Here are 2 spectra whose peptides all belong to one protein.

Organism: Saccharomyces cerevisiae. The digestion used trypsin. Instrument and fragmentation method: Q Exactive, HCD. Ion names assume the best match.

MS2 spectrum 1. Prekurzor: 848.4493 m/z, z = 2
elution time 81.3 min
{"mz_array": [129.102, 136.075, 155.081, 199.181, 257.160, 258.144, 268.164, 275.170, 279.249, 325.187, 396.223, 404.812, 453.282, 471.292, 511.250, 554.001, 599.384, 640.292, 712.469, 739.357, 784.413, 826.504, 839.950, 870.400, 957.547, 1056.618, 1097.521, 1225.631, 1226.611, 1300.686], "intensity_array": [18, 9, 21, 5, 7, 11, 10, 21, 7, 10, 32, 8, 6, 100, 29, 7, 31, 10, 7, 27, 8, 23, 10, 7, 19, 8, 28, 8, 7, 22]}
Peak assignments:
m/z 471.292: y4
m/z 396.223: b4
m/z 599.384: y5
m/z 511.250: b5
m/z 1097.521: b10
m/z 739.357: b7
m/z 826.504: y7
m/z 1300.686: y11
m/z 275.170: y2
m/z 155.081: b2
m/z 957.547: y8
m/z 129.102: y1-H2O
m/z 258.144: y2-NH3
m/z 325.187: int PVQ
m/z 268.164: b3
m/z 839.950: prec-NH3 2+
m/z 640.292: b6
m/z 1056.618: y9
m/z 1225.631: b11
m/z 257.160: y2-H2O
m/z 712.469: y6
m/z 870.400: b8
m/z 453.282: y4-H2O
Peptide call: PGLQDEVMNIKPVQK (confidence 0.90)

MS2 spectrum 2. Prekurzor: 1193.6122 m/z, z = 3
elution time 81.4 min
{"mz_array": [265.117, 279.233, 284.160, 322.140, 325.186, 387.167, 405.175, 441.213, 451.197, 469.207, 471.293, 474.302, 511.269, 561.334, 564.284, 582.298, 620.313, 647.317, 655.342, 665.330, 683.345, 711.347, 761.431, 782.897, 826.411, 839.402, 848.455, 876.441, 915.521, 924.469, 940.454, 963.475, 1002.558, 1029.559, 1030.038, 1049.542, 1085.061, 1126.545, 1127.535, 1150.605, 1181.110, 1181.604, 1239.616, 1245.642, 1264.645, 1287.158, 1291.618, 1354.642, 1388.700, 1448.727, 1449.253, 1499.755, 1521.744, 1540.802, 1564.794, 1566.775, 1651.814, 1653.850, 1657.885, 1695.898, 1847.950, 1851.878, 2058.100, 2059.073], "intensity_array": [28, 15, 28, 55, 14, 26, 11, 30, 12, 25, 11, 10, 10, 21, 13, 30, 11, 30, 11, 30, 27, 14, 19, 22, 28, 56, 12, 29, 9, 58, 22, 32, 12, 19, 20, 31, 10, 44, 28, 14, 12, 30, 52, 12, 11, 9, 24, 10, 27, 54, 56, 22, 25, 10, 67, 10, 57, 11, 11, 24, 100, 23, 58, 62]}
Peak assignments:
m/z 1847.950: y17
m/z 1564.794: y14
m/z 2058.100: y19
m/z 924.469: y17 2+
m/z 1651.814: y15
m/z 322.140: b3
m/z 1448.727: y26 2+
m/z 1239.616: y11
m/z 1126.545: y10
m/z 963.475: y9
m/z 665.330: b6-H2O
m/z 582.298: b5
m/z 441.213: a4
m/z 876.441: y8
m/z 284.160: int PVS
m/z 826.411: y15 2+
m/z 265.117: b2
m/z 683.345: b6
m/z 387.167: int WAE
m/z 469.207: b4
m/z 1521.744: b13
m/z 782.897: y14 2+
m/z 561.334: y5
m/z 1029.559: y19 2+
m/z 711.347: int PNLWAE
m/z 325.186: int PNL
m/z 564.284: b5-H2O
m/z 451.197: b4-H2O
m/z 620.313: y11 2+
m/z 655.342: a6
m/z 1264.645: b11
m/z 1085.061: y20-NH3 2+
m/z 474.302: y4
m/z 1354.642: y12
m/z 511.269: int PNLW
Peptide call: TYGFLTPNLWAEQPLPVSPLDIYSDEASAQKK (confidence 0.99)

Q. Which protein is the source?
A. Small ribosomal subunit protein uS5 (RPS2, P25443).

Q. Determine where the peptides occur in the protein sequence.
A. PGLQDEVMNIKPVQK (74-88), TYGFLTPNLWAEQPLPVSPLDIYSDEASAQKK (221-252).

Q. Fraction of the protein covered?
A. Coverage = 47/254 residues = 19%.